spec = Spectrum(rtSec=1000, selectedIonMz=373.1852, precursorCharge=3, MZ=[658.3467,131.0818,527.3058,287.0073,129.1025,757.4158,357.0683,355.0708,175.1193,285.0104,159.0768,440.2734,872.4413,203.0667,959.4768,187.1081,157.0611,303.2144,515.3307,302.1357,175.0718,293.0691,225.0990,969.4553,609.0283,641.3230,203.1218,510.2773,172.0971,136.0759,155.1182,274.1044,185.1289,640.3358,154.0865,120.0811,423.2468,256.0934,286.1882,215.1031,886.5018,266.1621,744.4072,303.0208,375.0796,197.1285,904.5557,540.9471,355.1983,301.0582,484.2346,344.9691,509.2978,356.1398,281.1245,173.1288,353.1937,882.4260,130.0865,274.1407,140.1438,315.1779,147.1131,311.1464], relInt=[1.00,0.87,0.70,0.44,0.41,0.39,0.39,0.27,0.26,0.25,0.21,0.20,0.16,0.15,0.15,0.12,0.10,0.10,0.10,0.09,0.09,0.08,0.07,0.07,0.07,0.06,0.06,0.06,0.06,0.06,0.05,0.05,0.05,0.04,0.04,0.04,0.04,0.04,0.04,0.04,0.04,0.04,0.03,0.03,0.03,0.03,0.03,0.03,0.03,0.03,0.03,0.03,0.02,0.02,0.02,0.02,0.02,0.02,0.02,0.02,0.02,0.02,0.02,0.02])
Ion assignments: a2 = 131.0818, b2 = 159.0768, int SD-28 = 175.0718, y1 = 175.1193, int DV-28 = 187.1081, int SD = 203.0667, int DV = 215.1031, int SH = 225.0990, int ASD-18 = 256.0934, int HK = 266.1621, int ASD = 274.1044, y2-17 = 286.1882, int SDV = 302.1357, y2 = 303.2144, int SHK = 353.1937, int MSH = 356.1398, y3-17 = 423.2468, y3 = 440.2734, int MSHK = 484.2346, y4-18 = 509.2978, y4-17 = 510.2773, y4 = 527.3058, y5-18 = 640.3358, y5-17 = 641.3230, y5 = 658.3467, y6 = 757.4158, y7 = 872.4413, y8 = 959.4768
Proposed peptides:
1. SASDVMSHKR - firm
Molecular formula: C44H76N16O16S | Monoisotopic mass: 1116.5346 Da | Explained intensity: 63% | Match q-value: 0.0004 | From protein: Rab11 family-interacting protein 1 (RAB11FIP1, Q6WKZ4) | Protein positions: 268-277 | Neutral mass: 1116.534 Da

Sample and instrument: Taxon: Homo sapiens. The sample: material: lung tumor tissue; clinical group: non-small cell lung carcinoma; extract: MHC class I immunoprecipitation (W6/32), eluted peptides. Protease digestion: not performed. The mass spectrometer was orbitrap.